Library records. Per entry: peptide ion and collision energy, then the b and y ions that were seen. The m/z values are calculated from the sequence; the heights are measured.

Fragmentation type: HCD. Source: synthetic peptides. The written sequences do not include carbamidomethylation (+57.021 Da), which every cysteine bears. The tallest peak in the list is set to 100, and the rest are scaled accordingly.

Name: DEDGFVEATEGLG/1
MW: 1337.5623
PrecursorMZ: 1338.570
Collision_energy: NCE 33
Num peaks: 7
245.077 75 b2
360.104 26 b3
417.125 69 b4
564.194 100 b5
663.262 37 b6
792.305 20 b7
863.342 16 b8

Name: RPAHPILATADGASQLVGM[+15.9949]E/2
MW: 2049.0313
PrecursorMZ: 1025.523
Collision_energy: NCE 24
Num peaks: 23
254.161 15 b2
295.096 12 y2
352.117 15 y3
451.186 14 y4
462.257 23 b4
564.270 16 y5
636.346 8 b13++
672.394 11 b6
743.892 17 b15++
779.360 8 y7
800.434 78 b16++
849.968 100 b17++
856.515 16 b8
878.479 38 b18++
907.419 16 y9
951.996 43 b19++
1028.600 8 b10
1143.627 36 b11
1271.686 19 b13
1486.776 9 b15
1599.860 10 b16
1698.929 14 b17
1796.885 8 y18

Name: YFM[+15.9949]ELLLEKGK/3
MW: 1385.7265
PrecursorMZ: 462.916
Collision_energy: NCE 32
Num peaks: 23
147.113 16 y1
166.618 1 y3++
204.134 41 y2
231.140 2 y4++
287.682 14 y5++
311.139 12 b2
332.229 55 y3
344.224 6 y6++
400.766 4 y7++
458.174 23 b3
461.272 67 y4
465.287 3 y8++
538.805 25 y9++
574.356 100 y5
587.217 39 b4
612.339 22 y10++
620.818 1 b10++
687.440 52 y6
700.301 14 b5
800.524 22 y7
813.385 3 b6
929.567 23 y8
1076.602 1 y9

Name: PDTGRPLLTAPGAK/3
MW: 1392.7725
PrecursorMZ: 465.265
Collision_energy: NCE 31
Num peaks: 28
147.113 14 y1
186.616 1 y4++
213.087 14 b2
218.150 5 y2
264.132 3 b5++
275.171 3 y3
312.659 1 b6++
314.135 2 b3
369.201 5 b7++
372.224 32 y4
425.743 5 b8++
434.269 1 y9++
443.261 6 y5
476.267 4 b9++
511.785 5 b10++
527.257 2 b5
540.830 11 y11++
544.309 9 y6
560.311 4 b11++
588.822 3 b12++
591.354 59 y12++
648.867 100 y13++
657.393 2 y7
737.394 2 b7
850.478 2 b8
867.530 3 y9
1022.563 4 b10
1176.637 1 b12

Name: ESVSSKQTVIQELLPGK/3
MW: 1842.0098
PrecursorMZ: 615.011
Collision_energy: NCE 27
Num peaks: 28
147.113 26 y1
204.134 8 y2
217.082 11 b2
301.187 100 y3
316.150 4 b3
392.732 10 y7++
414.271 24 y4
424.211 6 b8++
449.274 19 y8++
473.746 5 b9++
527.355 17 y5
594.317 5 b11++
656.398 45 y6
658.838 11 b12++
677.409 3 y12++
720.925 6 y13++
746.368 3 b7
764.441 25 y14++
784.456 54 y7
813.975 12 y15++
847.416 12 b8
848.959 2 b16++
857.491 3 y16++
897.540 47 y8
946.484 20 b9
996.609 4 y9
1059.568 6 b10
1097.656 3 y10

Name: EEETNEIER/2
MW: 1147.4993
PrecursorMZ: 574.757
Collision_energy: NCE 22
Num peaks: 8
175.119 66 y1
259.092 40 b2
304.162 85 y2
417.246 85 y3
546.288 79 y4
660.331 98 y5
761.379 100 y6
890.421 67 y7